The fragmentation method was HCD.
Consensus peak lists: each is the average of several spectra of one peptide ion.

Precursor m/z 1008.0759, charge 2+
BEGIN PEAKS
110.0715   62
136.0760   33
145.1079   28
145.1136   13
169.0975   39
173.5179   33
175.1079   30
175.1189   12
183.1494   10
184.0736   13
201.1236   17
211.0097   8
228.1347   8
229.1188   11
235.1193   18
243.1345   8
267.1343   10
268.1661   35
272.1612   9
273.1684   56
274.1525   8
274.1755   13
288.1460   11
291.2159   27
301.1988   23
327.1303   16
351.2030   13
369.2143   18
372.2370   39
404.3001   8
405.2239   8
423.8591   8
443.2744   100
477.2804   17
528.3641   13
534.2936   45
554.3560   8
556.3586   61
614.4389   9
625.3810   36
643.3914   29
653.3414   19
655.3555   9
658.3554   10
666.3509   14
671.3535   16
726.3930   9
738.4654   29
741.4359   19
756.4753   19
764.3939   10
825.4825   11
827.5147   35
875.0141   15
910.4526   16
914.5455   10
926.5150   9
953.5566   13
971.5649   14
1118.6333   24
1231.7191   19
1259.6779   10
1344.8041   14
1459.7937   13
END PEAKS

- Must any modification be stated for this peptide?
  Yes, as follows: an iTRAQ 4-plex tag on the N-terminus.

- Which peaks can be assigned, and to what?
  267.1343 = y2 +TF, 534.2936 = y5 +PAV, 671.3535 = y6 +H, 1259.6779 = y12, 1459.7937 = y14 +SL, 273.1684 = b1 +[+144.1021]-Q, 372.2370 = b2 +V, 443.2744 = b3 +A, 556.3586 = b4 +L, 643.3914 = b5 +S, 756.4753 = b6 +L, 827.5147 = b7 +A, 914.5455 = b8 +S, 971.5649 = b9 +G, 1118.6333 = b10 +F, 1231.7191 = b11 +L, 1344.8041 = b12 +L, 741.4359 = b13++ +H, 825.4825 = b15++ +PA, 875.0141 = b16++ +V, 653.3414 = y6-H2O, 625.3810 = b5-H2O, 738.4654 = b6-H2O, 953.5566 = b9-H2O, 528.3641 = a4, 169.0975 = PA internal, 201.1236 = LS internal, 235.1193 = HP internal, 268.1661 = PAV internal, 272.1612 = ALS internal, 369.2143 = PAVT internal, 405.2239 = HPAV internal, 110.0715 = immonium H, 145.1079 = tag ion, 274.1755 = b1 isotope

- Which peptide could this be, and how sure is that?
  * [+144.1021]-QVALSLASGFLLHPAVTF (99%)

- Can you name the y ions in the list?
  y2, y5, y6, y12 and y14.

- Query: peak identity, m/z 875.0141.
  m/z 875.0141 is due to b16++, that is, the first 16 residues (QVALSLASGFLLHPAV), charge 2+.

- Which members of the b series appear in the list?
  b1, b2, b3, b4, b5, b6, b7, b8, b9, b10, b11, b12, b13, b15 and b16.